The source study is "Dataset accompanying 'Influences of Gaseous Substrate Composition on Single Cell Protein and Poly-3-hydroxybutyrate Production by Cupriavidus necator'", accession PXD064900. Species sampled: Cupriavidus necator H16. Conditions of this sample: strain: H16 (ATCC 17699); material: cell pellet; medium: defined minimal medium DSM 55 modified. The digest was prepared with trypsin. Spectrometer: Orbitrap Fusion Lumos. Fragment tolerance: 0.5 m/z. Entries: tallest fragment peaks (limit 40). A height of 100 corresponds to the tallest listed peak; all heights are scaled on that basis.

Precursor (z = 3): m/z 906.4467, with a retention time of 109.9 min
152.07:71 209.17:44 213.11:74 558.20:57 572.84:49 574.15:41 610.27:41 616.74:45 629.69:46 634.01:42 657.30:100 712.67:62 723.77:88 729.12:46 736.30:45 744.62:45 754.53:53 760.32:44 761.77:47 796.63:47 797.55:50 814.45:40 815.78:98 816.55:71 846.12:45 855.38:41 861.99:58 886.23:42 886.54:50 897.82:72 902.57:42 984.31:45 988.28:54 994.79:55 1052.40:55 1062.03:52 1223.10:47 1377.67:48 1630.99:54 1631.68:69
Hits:
1. VLVLGDM[+15.9949]GEVGDQGPAFHQEIGAYAK | 60%
2. none of these | 40%
Assigned peaks: 213.11 b2+; 1631.68 y15+; 984.31 b19++